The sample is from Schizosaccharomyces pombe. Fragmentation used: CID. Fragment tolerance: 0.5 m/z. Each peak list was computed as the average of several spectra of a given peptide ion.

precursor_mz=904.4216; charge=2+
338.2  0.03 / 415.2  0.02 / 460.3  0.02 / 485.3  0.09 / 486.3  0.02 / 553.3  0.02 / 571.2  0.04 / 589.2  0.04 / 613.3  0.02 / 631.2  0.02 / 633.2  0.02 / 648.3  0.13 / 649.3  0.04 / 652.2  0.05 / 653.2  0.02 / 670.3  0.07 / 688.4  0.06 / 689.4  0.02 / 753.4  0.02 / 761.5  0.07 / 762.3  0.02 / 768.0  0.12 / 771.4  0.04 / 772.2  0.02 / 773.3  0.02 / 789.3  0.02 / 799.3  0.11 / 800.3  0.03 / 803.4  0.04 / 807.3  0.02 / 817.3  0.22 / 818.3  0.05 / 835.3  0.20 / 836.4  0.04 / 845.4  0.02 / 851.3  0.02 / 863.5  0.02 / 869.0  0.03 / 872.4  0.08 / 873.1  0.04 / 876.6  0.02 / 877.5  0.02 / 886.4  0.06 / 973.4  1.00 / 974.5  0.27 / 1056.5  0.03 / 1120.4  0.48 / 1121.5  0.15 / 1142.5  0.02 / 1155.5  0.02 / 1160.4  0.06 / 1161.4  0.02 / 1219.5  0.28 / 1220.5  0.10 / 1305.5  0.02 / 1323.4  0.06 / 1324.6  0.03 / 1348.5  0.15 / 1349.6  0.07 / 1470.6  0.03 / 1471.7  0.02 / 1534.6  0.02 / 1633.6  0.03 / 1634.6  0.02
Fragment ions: 338.2 = y2 +YR, 485.3 = y3 +F, 648.3 = y4 +Y, 761.5 = y5 +L, 876.6 = y6 +D, 973.4 = y7 +P, 1120.4 = y8 +M(+15.99), 1219.5 = y9 +V, 1348.5 = y10 +E, 1534.6 = y11 +W, 768.0 = y11^2+, 803.4 = y12^2+ +A, 589.2 = b5, 688.4 = b6 +V, 835.3 = b7 +M(+15.99), 1160.4 = b10 +PDL, 1323.4 = b11 +Y, 1470.6 = b12 +F, 1633.6 = b13 +Y, 571.2 = b5-H2O, 670.3 = b6-H2O, 817.3 = b7-H2O, 1142.5 = b10-H2O, 1305.5 = b11-H2O, 486.3 = y3 M+1, 649.3 = y4 M+1, 689.4 = b6 M+1, 818.3 = b7-H2O M+1, 836.4 = b7 M+1, 974.5 = y7 M+1, 1121.5 = y8 M+1, 1161.4 = b10 M+1, 1220.5 = y9 M+1, 1324.6 = b11 M+1, 1349.6 = y10 M+1, 1471.7 = b12 M+1, 1634.6 = b13 M+1
Proposed peptide: TTAWEVM(+15.99)PDLYFYR - 0.99
PTMs: oxidation on M7 | Molecular formula: C85H118N18O24S | Cleavages seen: 12 of 13 | From protein: Small ribosomal subunit protein uS2B (rps002, Q9P546) | Species: Schizosaccharomyces pombe | Order not shown by the fragments: none